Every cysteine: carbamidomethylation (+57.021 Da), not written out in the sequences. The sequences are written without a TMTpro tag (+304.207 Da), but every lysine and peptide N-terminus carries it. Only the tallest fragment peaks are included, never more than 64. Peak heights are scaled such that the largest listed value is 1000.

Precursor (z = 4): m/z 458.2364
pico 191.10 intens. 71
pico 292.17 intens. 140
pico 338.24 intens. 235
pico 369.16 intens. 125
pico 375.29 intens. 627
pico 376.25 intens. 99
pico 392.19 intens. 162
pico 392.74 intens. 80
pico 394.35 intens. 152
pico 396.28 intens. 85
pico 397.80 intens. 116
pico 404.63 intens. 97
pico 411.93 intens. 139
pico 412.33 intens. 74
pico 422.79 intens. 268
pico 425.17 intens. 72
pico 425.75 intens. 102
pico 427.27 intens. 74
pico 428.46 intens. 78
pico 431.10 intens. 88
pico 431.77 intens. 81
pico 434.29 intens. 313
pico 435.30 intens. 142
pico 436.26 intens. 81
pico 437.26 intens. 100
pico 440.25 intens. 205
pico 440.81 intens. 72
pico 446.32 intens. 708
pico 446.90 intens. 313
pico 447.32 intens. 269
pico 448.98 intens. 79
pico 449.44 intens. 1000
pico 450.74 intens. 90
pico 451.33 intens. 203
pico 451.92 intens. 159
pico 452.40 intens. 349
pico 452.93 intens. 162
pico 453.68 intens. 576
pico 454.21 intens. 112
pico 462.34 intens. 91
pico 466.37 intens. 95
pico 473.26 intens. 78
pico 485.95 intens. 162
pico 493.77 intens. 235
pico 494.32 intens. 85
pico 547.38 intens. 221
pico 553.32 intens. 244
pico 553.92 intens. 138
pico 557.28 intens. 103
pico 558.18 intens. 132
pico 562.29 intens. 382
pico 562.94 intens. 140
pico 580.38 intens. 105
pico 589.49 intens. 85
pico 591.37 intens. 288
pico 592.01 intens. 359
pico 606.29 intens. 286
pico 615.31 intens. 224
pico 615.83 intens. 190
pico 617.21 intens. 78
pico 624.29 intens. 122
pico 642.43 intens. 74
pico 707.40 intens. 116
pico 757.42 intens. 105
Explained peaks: 375.29 is y3; 376.25 is y3 isotope; 422.79 is b4^2+ or y11-H2O^3+; 434.29 is b1; 446.32 is y4; 453.68 is parent-H2O^4+; 473.26 is b5^2+; 493.77 is y9^2+; 547.38 is b2; 562.29 is y10^2+; 624.29 is b8^2+; 642.43 is y11^2+; 707.40 is b3; 757.42 is y7
ID: ELCHTQSSHASLR
Reliability: confident, 99%
Modifications: only the fixed ones | Chemical formula: C69[13C]7H125N23[15N]2O25S | Theoretical neutral mass: 1828.9175 Da | Error: -0.5 ppm | Backbone bonds with an ion: 9 of 12 | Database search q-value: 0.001 | Source protein: Ribosome-binding protein 1 (RRBP1, Q9P2E9) | Residues: 890-902 | Protein's organism: Homo sapiens | Neutral mass: 1828.916 Da

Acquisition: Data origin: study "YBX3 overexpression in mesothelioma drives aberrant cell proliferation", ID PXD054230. This sample is of Homo sapiens origin. Experimental condition: material: cultured cells; extract: OOPS interface (RNA-bound proteins); mixed conditions: mesothelioma patient-derived cell lines 7T, 8T, 13T and healthy primary control cells. Digestion was done with trypsin. Instrument used: Orbitrap Fusion Lumos. Fragmentation used: CID. Fragments were measured at unit resolution, so match them within 0.5 m/z.